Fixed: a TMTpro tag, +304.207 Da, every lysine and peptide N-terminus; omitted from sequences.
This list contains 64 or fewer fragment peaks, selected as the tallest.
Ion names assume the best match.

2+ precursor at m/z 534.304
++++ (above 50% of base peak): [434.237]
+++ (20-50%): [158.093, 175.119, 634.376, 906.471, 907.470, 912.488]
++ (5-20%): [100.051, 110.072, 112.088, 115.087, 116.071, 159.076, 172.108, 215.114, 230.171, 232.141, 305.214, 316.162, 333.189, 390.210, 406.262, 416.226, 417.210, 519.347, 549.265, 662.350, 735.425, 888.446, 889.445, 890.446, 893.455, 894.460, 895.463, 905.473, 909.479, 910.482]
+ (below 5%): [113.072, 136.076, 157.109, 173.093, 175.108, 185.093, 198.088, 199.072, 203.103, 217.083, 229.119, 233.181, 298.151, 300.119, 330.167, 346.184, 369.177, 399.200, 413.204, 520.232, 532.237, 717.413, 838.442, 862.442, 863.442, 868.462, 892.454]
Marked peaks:
* 175.119 = y1 +R
* 232.141 = y2 +G
* 333.189 = y3 +T
* 434.237 = y4 +T
* 549.265 = y5 +D
* 662.350 = y6 +L
* 406.262 = b1 +T
* 519.347 = b2 +L
* 634.376 = b3 +D
* 735.425 = b4 +T
* 157.109 = y1-H2O
* 158.093 = y1-NH3
* 215.114 = y2-NH3
* 316.162 = y3-NH3
* 416.226 = y4-H2O
* 417.210 = y4-NH3
* 532.237 = y5-NH3
* 717.413 = b4-H2O
* 159.076 = internal TG
* 175.108 = internal TT-CO
* 185.093 = internal TT-H2O
* 199.072 = internal DT-H2O
* 203.103 = internal TT
* 217.083 = internal DT
* 229.119 = internal LD
* 330.167 = internal LDT
* 112.088 = immonium R-NH3
* 305.214 = cleaved tag
Plausible peptides: {"TLDTTGR": "90%"}
PTMs: only the fixed ones; Formula: C38[13C]7H79N11[15N]2O16; Cleavages seen: 6 of 6; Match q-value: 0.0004; Order not shown by the fragments: none

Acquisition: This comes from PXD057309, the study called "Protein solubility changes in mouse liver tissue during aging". The sample is from Mus musculus. Recorded for this sample: run type: fraction series; material: liver; fraction: 22. The proteins had been digested by trypsin. Spectra were recorded on Orbitrap Exploris 480 using HCD fragmentation.